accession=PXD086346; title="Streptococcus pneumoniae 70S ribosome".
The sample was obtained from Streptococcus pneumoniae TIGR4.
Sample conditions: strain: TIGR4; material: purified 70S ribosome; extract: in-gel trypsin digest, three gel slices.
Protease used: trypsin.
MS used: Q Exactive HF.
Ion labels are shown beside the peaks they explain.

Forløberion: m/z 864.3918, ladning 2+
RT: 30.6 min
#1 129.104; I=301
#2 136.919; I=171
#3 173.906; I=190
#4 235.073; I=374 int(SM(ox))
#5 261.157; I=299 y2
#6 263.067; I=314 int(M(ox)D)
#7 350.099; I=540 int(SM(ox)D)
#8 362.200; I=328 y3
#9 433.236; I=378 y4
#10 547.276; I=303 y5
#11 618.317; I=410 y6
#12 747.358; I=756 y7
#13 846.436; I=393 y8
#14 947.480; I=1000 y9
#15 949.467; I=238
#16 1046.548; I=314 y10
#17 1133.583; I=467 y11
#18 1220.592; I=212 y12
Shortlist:
1) ASSM(ox)DSSVTVEANATNK, probability 99%
Modified residues: oxidation on M4
Theoretical neutral mass: 1726.7680 Da
Matched intensity: 87%
Protein match: Oligopeptide transport system permease protein AmiC (amiC, P0A4M7)
Neutral mass: 1726.769 Da
Residues the ladder does not order: A1-D5, N16-K17